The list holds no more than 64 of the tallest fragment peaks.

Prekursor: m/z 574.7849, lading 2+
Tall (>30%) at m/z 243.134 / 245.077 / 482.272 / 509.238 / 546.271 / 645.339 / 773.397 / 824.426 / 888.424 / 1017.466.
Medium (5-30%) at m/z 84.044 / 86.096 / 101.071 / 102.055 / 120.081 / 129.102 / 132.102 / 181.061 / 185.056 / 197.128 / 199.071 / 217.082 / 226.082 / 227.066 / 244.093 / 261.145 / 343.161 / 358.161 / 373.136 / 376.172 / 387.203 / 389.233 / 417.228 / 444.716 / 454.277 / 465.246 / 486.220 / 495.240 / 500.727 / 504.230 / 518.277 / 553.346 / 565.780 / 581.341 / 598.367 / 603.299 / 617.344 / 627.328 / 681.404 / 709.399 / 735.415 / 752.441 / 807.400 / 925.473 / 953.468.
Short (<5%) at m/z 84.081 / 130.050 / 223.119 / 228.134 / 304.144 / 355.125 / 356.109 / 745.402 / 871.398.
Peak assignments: b8++ (509.238); b6+ (773.397); b5+ (645.339); b4+ (546.271); b7+ (888.424); b7-CH4SO+ (824.426); b8+ (1017.466); internal-DE (245.077); b4-CH4SO+ (482.272); y2-H2O+ (243.134); prec-H2O++ (565.780); y1+ (132.102); imm L/I (86.096); b6-CH4SO+ (709.399); imm E (102.055); b7++ (444.716); imm E-H2O (84.044); b3+ (417.228); internal-DE-CO (217.082); y3+ (376.172); b5-CH4SO+ (581.341); b8-CH4SO+ (953.468); y4+ (504.230); internal-QD (244.093); a5+ (617.344); internal-DE-H2O (227.066); imm Q (101.071); y3-H2O+ (358.161); a3+ (389.233); y2+ (261.145); internal-QDE (373.136); y4-H2O+ (486.220); y5+ (603.299); b6++ (387.203); a4+ (518.277); internal-VQD (343.161); b5-H2O+ (627.328); b8-NH3++ (500.727); b7-NH3+ (871.398); a6+ (745.402); b2+ (304.144); internal-VQ (228.134); internal-QDE-H2O (355.125)
Suggested sequence: RM[+15.9949]IEVQDEL
P(correct): 99%
Close rivals: none found
Calculated monoisotopic mass: 1147.5543 Da; Mass error: +0.8 ppm; Precursor neutral mass: 1147.555 Da

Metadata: The biological source of the sample is Homo sapiens. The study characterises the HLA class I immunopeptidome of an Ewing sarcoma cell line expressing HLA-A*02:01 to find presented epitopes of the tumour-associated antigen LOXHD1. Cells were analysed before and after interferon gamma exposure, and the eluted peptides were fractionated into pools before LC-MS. Recorded for this sample: run type: fraction series; strain: SK-N-MC expressing HLA-A*02:01; material: cells; health: Ewing sarcoma; treatment: interferon gamma; dose: 100 IU/mL; time: 24 h; extract: HLA class I peptides (bb7.2 immunoprecipitation); fraction: 9. Proteolytic digestion was not part of the sample preparation. Peptides were fragmented with HCD and the spectra were recorded on Orbitrap Fusion.